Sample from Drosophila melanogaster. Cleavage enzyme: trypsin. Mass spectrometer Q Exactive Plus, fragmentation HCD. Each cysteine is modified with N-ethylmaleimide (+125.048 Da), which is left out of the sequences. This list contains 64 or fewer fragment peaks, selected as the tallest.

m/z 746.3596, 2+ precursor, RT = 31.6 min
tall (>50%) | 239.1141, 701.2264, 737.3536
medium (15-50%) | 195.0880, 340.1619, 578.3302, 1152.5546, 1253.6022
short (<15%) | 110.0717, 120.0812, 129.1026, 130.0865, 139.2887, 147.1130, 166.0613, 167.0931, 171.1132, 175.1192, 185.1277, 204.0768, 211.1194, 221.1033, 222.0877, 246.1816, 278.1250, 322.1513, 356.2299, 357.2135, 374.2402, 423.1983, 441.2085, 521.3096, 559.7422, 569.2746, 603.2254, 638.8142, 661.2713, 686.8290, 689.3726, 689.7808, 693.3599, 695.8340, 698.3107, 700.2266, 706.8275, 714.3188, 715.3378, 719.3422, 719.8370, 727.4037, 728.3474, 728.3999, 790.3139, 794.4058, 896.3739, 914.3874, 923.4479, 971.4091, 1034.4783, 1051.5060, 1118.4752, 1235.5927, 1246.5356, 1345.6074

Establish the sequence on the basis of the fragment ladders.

Precursor m/z 746.3596 at 2+ works out to 1490.705 Da neutral mass.

y series, C-terminal residue first, counted from water plus a proton (19.018):
y1 147.1130: +128.0952 = K
y2 246.1816: +99.0686 = V
y3 374.2402: +128.0586 = Q
y4 521.3096: +147.0694 = F
y5 578.3302: +57.0206 = G
y6 693.3599: +115.0297 = D
y7 794.4058: +101.0459 = T
y8 923.4479: +129.0421 = E
y9 1051.5060: +128.0581 = Q
y10 1152.5546: +101.0486 = T
y11 1253.6022: +101.0476 = T
From the final y ion to the whole peptide (MH+): 238.11 = a mass that would fit H + T

From a start of one proton (1.007), the b ions read from the N-terminal end:
b2 239.1141: +238.1068 = a mass that would fit H + T
b3 340.1619: +101.0478 = T
b4 441.2085: +101.0466 = T
b6 698.3107: +257.1022 = a mass that would fit A + W, or E + Q
b8 914.3874: +216.0767 = a mass that would fit D + T, or E + S
b9 971.4091: +57.0217 = G
b10 1118.4752: +147.0661 = F
b11 1246.5356: +128.0604 = Q
b12 1345.6074: +99.0718 = V
The gap from the last b ion to the whole peptide (MH+, less water) is 128.09, which corresponds to K

The steps fix <gap 238.1068>TTQETDGFQVK, where a mass stands for residues that they leave open.

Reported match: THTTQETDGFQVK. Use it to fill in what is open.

- TH: calculated 238.107, observed 238.1068
Calculated mass 1490.700 Da; observed 1490.705 Da.

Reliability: 99%
What each peak is: 110.07 = Imm-H; 120.08 = Imm-F; 129.10 = y1-18; 130.09 = y1-17; 147.11 = y1; 211.12 = a2; 221.10 = b2-18; 239.11 = b2; 246.18 = y2; 322.15 = b3-18; 340.16 = b3; 356.23 = y3-18; 357.21 = y3-17; 374.24 = y3; 423.20 = b4-18; 441.21 = b4; 521.31 = y4; 559.74 = b10(2+); 578.33 = y5; 686.83 = y12-18(2+); 693.36 = y6; 695.83 = y12(2+); 698.31 = b6; 737.35 = parent-18(2+); 794.41 = y7; 896.37 = b8-18; 914.39 = b8; 923.45 = y8; 971.41 = b9; 1034.48 = y9-17; 1051.51 = y9; 1118.48 = b10; 1152.55 = y10; 1235.59 = y11-18; 1246.54 = b11; 1253.60 = y11; 1345.61 = b12